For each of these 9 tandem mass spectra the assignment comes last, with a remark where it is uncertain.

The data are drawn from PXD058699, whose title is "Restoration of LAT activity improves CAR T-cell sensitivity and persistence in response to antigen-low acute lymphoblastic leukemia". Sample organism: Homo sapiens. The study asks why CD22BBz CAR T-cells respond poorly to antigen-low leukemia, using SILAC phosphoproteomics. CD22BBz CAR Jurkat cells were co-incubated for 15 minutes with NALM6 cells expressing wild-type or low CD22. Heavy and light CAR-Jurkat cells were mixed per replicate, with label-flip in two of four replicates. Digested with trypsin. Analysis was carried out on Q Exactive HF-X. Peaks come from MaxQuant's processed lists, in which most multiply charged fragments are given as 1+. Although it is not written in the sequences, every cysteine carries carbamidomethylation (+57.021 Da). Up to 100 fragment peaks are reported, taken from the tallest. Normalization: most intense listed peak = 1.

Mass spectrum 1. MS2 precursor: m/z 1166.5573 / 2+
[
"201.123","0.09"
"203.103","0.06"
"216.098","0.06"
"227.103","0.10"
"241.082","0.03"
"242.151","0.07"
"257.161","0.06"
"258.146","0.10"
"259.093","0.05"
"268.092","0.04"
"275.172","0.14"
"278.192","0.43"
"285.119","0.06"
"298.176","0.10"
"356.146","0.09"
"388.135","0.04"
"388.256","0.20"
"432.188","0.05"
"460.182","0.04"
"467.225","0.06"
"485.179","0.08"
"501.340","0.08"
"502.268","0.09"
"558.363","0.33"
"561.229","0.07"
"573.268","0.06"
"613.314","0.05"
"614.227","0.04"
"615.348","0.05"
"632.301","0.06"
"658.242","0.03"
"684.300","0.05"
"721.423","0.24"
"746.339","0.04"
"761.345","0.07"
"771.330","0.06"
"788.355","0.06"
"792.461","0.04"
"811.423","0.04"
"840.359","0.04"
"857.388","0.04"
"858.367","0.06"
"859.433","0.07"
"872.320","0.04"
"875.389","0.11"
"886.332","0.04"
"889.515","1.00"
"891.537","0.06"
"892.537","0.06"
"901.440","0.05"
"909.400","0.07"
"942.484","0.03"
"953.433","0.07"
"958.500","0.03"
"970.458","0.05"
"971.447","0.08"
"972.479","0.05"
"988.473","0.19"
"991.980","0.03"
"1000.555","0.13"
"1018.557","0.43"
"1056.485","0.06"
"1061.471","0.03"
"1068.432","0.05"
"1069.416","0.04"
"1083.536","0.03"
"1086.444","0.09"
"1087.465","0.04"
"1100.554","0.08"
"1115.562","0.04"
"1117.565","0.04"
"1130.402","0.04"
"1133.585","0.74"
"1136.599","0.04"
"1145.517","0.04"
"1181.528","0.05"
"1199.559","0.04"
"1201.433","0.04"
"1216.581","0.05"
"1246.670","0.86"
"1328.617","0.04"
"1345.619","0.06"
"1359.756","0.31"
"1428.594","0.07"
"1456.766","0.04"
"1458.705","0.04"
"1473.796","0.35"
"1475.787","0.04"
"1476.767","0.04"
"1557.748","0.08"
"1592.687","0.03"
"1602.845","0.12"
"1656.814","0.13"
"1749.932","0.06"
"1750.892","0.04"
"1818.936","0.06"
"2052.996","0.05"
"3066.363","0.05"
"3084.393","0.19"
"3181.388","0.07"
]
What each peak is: {"b2": 201.12, "internal SQ": 216.10, "internal EP": 227.10, "internal IQ": 242.15, "y2-H2O": 257.16, "y2-NH3": 258.15, "y2": 275.17, "y3": 388.26, "y4": 501.34, "internal PAYGL": 502.27, "y5": 558.36, "internal PAYGLI": 615.35, "b6-H3PO4": 632.30, "y6": 721.42, "b7-H3PO4": 761.35, "y7": 792.46, "b8-H3PO4": 875.39, "y8": 889.52, "b9-H3PO4": 988.47, "y9-H2O": 1000.56, "y9": 1018.56, "b9-H2O": 1068.43, "b9-NH3": 1069.42, "b9": 1086.44, "precursor-H3PO4++": 1117.57, "y10": 1133.59, "b10-H2O": 1181.53, "b11-H3PO4": 1216.58, "y11": 1246.67, "b12-H3PO4": 1345.62, "y12": 1359.76, "y13-NH3": 1456.77, "y13": 1473.80, "y14": 1602.85, "y16-H3PO4": 1818.94}
Putative peptide: SLSQS[Phospho]FENLLDEPAYGLIQK [moderate, 80%] / SLS[Phospho]QSFENLLDEPAYGLIQK [very weak, 20%]
Observed mass: 2331.100 Da

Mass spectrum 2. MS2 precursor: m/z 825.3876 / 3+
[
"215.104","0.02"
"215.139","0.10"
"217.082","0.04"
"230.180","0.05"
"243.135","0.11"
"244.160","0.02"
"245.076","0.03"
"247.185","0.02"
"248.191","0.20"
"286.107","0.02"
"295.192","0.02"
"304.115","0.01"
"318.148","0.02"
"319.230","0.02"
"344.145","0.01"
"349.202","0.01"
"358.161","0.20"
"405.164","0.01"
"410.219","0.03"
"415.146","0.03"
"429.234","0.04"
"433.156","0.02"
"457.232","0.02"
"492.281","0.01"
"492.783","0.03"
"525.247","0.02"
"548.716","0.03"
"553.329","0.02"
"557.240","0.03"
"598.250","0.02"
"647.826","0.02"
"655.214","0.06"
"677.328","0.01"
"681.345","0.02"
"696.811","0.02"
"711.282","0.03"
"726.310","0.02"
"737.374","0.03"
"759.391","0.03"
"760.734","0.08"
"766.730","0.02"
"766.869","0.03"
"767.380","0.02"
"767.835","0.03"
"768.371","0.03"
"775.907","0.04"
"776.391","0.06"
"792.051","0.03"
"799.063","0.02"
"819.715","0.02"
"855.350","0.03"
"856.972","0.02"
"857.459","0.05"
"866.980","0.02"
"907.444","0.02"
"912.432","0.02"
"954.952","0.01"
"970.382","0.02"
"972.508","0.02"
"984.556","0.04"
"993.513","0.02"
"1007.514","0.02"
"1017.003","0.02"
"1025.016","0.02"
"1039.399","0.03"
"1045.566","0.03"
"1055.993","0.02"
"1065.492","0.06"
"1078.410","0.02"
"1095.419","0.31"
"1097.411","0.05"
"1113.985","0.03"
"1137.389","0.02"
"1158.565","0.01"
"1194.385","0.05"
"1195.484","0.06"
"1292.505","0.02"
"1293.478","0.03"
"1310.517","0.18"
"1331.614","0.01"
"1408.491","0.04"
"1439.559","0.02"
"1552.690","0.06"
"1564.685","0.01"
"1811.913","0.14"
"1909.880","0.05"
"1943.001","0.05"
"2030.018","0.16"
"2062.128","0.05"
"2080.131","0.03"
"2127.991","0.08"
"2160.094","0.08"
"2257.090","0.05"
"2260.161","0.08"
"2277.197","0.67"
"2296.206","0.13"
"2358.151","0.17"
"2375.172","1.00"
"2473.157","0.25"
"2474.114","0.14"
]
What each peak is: -
Putative peptide: unidentified
Observed mass: 2473.141 Da

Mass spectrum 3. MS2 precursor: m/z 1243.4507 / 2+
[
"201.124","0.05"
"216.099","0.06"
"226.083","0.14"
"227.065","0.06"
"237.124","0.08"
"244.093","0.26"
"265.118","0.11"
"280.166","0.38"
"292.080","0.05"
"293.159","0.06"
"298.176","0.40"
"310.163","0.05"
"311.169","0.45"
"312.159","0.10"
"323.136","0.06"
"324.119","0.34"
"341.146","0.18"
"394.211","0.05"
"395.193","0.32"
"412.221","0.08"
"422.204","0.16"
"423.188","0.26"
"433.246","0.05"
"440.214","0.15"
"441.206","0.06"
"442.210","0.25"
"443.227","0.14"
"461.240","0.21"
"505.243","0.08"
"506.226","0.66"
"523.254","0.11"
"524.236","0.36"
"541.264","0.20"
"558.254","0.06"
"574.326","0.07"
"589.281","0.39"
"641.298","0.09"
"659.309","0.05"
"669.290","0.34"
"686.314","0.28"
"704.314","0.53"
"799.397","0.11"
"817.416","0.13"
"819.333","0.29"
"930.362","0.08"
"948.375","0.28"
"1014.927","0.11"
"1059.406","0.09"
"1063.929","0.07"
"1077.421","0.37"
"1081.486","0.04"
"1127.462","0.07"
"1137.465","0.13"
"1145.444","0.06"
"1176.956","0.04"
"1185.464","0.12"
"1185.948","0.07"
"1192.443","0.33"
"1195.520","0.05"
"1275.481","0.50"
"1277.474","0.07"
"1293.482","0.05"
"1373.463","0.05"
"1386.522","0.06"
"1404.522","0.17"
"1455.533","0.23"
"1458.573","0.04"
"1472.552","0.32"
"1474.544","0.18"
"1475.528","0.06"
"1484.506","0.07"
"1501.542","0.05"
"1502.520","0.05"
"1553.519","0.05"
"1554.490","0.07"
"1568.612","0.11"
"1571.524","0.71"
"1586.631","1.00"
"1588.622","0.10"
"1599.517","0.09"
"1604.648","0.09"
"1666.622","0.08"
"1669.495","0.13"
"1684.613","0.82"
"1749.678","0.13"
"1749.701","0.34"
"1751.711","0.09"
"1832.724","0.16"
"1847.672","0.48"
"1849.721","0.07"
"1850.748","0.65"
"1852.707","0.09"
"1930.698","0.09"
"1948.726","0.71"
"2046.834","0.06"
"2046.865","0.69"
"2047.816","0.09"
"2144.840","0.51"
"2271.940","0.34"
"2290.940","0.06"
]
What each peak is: -
Putative peptide: none found
Observed mass: 2484.887 Da

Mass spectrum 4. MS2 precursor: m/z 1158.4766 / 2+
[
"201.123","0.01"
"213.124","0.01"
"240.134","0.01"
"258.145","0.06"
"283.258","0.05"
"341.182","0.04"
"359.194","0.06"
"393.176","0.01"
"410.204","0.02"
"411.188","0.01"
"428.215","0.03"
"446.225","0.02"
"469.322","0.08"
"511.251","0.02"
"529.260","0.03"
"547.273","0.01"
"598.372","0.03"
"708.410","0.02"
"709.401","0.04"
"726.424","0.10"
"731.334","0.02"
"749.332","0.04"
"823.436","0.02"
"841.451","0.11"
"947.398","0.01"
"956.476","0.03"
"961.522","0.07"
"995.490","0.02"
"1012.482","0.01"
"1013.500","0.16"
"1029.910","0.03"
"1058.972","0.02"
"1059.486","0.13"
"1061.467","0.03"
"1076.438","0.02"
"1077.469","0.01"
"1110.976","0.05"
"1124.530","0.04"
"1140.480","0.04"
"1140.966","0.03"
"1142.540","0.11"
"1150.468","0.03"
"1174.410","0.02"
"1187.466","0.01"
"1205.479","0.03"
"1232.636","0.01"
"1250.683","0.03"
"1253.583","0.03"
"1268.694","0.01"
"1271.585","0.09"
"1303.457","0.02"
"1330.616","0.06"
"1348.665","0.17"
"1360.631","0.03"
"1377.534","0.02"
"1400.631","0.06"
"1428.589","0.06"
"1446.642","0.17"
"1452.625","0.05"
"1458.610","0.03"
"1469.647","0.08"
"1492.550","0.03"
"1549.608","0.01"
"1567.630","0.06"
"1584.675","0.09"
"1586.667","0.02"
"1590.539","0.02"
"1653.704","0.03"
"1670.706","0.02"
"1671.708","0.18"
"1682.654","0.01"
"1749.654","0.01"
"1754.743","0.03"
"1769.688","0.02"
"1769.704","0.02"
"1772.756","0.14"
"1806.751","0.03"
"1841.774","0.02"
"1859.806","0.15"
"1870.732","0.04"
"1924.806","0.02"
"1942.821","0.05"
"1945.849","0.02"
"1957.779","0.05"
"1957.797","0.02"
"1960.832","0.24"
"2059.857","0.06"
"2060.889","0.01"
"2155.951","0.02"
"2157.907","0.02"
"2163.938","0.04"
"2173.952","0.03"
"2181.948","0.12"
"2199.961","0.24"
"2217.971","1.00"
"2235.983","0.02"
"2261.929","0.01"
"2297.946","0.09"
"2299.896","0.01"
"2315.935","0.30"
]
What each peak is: -
Putative peptide: unknown
Observed mass: 2314.939 Da

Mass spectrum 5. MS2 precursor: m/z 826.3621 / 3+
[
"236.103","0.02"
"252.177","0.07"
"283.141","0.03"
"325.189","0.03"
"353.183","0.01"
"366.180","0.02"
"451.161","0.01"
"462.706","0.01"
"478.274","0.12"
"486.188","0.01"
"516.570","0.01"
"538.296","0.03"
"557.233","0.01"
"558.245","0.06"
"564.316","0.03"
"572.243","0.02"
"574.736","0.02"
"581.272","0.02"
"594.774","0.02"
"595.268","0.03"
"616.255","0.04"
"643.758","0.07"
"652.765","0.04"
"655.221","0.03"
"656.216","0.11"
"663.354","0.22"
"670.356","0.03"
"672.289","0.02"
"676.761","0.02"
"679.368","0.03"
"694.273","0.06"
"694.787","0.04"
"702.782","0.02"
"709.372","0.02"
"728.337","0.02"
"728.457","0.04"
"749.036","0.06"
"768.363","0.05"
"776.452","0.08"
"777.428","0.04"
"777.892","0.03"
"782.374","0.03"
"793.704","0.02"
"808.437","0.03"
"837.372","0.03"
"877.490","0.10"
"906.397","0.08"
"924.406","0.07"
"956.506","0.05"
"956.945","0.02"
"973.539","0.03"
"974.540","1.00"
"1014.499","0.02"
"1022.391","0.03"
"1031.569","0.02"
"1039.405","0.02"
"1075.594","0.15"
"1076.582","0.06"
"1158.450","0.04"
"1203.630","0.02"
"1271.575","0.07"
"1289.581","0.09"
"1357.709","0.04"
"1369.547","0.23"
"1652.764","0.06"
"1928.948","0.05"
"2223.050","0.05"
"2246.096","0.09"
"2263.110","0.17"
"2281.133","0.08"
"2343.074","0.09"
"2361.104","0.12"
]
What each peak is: -
Putative peptide: no confident match
Observed mass: 2476.064 Da

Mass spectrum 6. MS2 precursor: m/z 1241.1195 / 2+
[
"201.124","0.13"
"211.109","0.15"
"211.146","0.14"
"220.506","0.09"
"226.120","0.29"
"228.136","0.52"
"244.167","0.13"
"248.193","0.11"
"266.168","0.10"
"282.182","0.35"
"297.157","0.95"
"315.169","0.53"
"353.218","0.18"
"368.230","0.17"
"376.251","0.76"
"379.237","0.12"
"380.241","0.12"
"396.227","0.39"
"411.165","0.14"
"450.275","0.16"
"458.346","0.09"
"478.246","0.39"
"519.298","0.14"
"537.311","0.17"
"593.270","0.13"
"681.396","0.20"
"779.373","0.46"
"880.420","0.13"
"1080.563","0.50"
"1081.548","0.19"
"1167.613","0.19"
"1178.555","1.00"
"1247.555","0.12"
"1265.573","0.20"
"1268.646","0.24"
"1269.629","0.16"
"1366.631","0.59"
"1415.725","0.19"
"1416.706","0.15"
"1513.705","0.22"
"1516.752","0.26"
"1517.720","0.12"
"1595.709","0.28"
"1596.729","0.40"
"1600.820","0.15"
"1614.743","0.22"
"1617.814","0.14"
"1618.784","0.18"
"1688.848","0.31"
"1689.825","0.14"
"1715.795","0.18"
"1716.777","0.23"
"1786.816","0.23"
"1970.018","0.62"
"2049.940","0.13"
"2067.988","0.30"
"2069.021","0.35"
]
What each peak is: {"internal SI": 201.12, "b2-NH3": 211.11, "internal PL": 211.15, "b2": 228.14, "y2": 244.17, "internal PLA": 282.18, "b3-H2O": 297.16, "b3": 315.17, "internal PLAA": 353.22, "b4-H2O": 396.23, "y3": 411.17, "y5-H2O": 593.27, "y7-H3PO4": 681.40, "y7": 779.37, "y8": 880.42, "y11-H3PO4": 1080.56, "y12-H3PO4": 1167.61, "y11": 1178.56, "y12-H2O": 1247.56, "y12": 1265.57, "y13-H3PO4": 1268.65, "y13": 1366.63, "y14-H3PO4": 1415.73, "y14": 1513.71, "y15-H3PO4": 1516.75, "y15-H2O": 1596.73, "y15": 1614.74, "y16-H3PO4": 1617.81, "y17-H3PO4": 1688.85, "y16": 1715.80, "y17": 1786.82, "y20-H3PO4": 1970.02, "y20": 2067.99}
Putative peptide: VQSVPLAATTFTSPSNTPASIS[Phospho]PK [very strong, 98%]
Bonds covered: 14 of 23; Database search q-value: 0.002; Source protein: Teashirt homolog 3 (TSHZ3, Q63HK5); Taxon: Homo sapiens; Observed mass: 2480.224 Da; Residues the ladder does not order: V1-Q2, P5-A7, P14-N16, P18-I21, P23-K24

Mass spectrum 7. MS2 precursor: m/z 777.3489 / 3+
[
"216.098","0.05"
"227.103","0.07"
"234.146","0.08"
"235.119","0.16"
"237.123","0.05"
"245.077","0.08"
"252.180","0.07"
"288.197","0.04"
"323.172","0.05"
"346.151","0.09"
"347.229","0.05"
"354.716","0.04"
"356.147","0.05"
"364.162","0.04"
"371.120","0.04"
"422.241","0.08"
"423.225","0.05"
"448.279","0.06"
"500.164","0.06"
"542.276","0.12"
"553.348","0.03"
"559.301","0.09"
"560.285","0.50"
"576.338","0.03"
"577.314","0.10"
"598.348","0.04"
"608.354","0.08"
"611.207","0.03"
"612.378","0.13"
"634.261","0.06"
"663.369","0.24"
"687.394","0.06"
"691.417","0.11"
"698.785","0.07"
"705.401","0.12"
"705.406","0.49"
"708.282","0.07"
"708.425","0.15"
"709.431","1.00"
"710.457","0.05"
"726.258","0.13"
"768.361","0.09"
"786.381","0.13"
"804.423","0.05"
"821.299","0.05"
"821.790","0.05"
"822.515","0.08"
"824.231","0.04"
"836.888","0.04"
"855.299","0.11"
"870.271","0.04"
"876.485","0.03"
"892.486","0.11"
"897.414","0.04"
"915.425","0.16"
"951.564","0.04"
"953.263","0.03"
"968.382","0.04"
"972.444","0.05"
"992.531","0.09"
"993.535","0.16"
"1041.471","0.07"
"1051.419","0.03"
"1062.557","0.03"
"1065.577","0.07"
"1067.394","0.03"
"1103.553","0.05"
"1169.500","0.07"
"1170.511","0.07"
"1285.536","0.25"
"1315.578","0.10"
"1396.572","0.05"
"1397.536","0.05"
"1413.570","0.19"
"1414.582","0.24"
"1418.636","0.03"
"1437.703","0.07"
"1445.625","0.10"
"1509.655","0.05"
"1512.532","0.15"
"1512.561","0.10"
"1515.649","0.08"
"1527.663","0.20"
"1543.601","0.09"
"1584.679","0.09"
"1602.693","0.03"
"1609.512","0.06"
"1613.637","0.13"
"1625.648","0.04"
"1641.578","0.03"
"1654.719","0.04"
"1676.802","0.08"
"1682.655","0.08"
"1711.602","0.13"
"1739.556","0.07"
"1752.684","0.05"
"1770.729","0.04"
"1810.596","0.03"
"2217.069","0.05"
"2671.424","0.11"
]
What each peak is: {"b2": 235.12, "internal PPQ": 323.17, "b3-H2O": 346.15, "internal PEE": 356.15, "b3": 364.16, "internal PPQV": 422.24, "internal PEPV": 423.23, "b5-H2O": 542.28, "internal PPQVH": 559.30, "b5": 560.29, "y5": 608.35, "y6": 705.41, "b7": 786.38, "b8-H2O": 897.41, "b8": 915.43, "b9": 972.44, "b10-H3PO4": 1041.47, "y9": 1062.56, "b11-H3PO4": 1170.51, "b12-H3PO4": 1285.54, "b13-H3PO4": 1414.58, "b13": 1512.56, "b14-H3PO4": 1527.66, "b14": 1625.65}
Putative peptide: HPEPVPEEGS[Phospho]EDELPPQVHK [very strong, 99%]
Bonds covered: 10 of 19; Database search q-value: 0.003; Source protein: Autophagy-related protein 9A (ATG9A, Q7Z3C6); Taxon: Homo sapiens; Observed mass: 2329.025 Da; Residues the ladder does not order: H1-P2, P4-V5, P6-E7, S10-E11, D12-E13, P16-K20

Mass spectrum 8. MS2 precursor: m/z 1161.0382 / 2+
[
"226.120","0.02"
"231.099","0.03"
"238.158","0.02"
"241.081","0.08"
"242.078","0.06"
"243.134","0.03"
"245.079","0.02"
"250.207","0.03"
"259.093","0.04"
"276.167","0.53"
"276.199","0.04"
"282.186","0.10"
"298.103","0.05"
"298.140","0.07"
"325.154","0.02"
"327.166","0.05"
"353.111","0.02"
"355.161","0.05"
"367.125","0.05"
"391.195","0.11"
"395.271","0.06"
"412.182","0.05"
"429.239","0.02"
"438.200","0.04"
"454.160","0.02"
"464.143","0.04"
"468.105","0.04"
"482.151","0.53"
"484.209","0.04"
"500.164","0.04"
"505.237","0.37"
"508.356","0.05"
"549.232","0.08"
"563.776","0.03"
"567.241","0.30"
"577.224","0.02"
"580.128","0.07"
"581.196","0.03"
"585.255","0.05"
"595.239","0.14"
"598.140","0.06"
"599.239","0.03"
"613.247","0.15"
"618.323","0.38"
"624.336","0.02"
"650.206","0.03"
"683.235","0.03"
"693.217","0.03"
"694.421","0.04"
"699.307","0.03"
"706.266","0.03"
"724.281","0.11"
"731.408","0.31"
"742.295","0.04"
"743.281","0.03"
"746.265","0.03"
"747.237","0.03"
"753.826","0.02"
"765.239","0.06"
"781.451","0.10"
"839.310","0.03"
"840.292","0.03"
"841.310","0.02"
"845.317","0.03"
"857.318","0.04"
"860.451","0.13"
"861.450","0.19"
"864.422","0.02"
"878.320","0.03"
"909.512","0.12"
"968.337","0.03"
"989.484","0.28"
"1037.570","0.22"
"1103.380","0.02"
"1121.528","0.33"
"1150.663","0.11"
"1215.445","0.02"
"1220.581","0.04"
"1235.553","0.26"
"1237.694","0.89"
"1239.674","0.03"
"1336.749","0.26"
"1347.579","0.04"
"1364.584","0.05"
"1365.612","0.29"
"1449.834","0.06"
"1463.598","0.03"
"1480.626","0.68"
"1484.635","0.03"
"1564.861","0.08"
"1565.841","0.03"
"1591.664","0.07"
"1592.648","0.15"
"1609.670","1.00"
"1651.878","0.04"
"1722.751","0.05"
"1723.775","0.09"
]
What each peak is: -
Putative peptide: not identified
Observed mass: 2320.062 Da

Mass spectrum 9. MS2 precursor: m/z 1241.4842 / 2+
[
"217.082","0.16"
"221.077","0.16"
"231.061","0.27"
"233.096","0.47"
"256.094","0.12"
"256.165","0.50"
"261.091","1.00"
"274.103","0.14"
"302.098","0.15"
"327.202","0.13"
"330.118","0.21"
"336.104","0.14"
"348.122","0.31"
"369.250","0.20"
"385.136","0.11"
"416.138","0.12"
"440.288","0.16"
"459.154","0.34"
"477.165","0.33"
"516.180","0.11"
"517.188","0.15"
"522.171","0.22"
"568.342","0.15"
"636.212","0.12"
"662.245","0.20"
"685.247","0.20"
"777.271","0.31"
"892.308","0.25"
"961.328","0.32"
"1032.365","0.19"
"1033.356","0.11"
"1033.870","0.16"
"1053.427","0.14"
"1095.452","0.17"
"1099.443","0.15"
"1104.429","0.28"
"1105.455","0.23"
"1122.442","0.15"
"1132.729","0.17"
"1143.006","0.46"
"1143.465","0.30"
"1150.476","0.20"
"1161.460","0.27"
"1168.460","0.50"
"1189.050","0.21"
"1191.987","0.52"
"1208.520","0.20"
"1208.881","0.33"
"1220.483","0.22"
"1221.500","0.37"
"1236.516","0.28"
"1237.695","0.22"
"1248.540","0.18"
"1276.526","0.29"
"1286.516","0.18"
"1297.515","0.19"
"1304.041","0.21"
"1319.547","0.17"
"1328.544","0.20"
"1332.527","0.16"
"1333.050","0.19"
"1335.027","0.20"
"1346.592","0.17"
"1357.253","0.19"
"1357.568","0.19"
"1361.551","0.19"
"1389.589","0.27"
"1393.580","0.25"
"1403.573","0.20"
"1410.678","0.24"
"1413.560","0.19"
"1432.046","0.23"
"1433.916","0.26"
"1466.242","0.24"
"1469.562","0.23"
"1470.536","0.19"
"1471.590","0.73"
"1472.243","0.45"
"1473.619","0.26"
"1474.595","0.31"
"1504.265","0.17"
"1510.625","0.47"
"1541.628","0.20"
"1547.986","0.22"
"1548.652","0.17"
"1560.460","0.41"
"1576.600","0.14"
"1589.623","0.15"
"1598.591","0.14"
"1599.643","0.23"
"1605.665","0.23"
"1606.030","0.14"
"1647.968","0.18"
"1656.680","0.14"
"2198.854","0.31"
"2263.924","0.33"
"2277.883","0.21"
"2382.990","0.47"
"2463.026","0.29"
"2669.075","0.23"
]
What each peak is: -
Putative peptide: none found
Observed mass: 2480.954 Da